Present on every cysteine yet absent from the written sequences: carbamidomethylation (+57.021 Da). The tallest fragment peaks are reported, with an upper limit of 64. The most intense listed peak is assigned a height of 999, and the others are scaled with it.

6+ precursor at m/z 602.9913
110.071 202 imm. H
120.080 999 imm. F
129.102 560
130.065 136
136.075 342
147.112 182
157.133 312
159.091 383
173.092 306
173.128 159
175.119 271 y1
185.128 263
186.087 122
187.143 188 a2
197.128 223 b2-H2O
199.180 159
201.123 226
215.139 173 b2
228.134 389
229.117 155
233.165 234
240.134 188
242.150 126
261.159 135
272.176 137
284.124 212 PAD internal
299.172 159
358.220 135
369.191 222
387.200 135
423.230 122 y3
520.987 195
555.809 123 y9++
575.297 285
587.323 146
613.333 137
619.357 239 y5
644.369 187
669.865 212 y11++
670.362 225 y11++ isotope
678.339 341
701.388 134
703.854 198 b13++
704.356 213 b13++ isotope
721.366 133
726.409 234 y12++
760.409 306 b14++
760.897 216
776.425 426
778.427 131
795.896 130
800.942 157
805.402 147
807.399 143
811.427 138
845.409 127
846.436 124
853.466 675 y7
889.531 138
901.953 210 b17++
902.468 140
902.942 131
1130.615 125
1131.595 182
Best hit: ITFPEKGNEHPGVIPADLVFIIDEKPHPVFTR
Certainty: probable, 90%
Calculated mass: 3611.9140 Da | Share of listed intensity explained: 35% | Taxon: Arabidopsis thaliana | Order not fixed by the main ion series: I1-T2, F3-V13, P15-D17, L18-F20, I22-D23, E24-K25, P26-H27, P28-V29, F30-T31

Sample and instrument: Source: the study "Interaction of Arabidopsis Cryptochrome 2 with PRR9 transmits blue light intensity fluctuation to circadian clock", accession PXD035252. The specimen is from Arabidopsis thaliana. Recorded for this sample: genotype: PRR9:PRR9-GFP transgenic; material: seedlings; treatment: blue light 40 µmol m-2 s-1; time: 5 h blue light from ZT0 (ZT5); medium: MS medium with 3% sucrose; extract: GFP-Trap immunoprecipitation of PRR9-GFP, on-bead trypsin digest. The protease used was trypsin. For these measurements the instrument was Orbitrap Fusion Lumos and fragmentation was done by HCD.